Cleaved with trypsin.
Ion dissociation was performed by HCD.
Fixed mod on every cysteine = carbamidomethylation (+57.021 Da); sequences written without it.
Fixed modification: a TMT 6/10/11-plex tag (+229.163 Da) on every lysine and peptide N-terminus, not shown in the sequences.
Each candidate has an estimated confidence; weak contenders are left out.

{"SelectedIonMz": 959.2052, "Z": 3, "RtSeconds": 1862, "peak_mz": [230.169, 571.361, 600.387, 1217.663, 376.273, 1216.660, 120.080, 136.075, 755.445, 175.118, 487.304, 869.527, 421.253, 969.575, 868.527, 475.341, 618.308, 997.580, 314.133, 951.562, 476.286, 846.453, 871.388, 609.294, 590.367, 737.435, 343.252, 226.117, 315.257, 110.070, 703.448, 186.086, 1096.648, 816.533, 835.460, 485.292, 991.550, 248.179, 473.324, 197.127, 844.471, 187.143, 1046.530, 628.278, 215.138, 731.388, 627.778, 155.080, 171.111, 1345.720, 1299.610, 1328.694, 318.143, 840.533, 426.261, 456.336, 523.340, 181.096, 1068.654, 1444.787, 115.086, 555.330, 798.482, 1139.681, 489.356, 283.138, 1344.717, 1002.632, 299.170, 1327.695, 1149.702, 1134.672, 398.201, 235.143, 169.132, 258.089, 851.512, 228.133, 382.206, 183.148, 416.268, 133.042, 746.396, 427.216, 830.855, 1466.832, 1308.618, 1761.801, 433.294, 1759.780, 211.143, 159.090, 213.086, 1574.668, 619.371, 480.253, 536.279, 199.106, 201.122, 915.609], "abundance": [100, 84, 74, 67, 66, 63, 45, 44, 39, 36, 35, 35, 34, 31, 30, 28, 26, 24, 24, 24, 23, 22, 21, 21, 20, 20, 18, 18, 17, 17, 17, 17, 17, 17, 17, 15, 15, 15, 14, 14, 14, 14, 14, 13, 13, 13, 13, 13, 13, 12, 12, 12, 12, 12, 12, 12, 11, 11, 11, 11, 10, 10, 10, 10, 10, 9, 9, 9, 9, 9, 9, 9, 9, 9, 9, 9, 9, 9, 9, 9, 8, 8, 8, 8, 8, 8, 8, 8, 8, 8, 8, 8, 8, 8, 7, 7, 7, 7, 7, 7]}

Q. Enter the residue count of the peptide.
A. It has 23 residues.

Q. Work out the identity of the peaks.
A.
376.273 → y1
475.341 → y2
590.367 → y3
703.448 → y4
816.533 → y5
915.609 → y6
1002.632 → y7
1149.702 → y8
1466.832 → y11
416.268 → b2
487.304 → b3
600.387 → b4
798.482 → b6
869.527 → b7
997.580 → b8
1096.648 → b9
851.512 → b7-H2O
1068.654 → a9
299.170 → int AQV
314.133 → int PTD
318.143 → int PGY
398.201 → int PTAQ
120.080 → F immonium
136.075 → Y immonium
230.169 → tag ion

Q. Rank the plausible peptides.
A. SVALPTAQVPTDPGYFSVLLDVK
Assignment confidence: 0.99
Runners-up: nothing close

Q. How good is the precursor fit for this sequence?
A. The calculated m/z comes out at 959.2122, for an error of -7.3 ppm.

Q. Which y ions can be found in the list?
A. y1, y2, y3, y4, y5, y6, y7, y8 and y11.

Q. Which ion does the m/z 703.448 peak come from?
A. The ion y4 gives the peak at m/z 703.448; it corresponds to the last 4 residues (LDVK), charge 1+.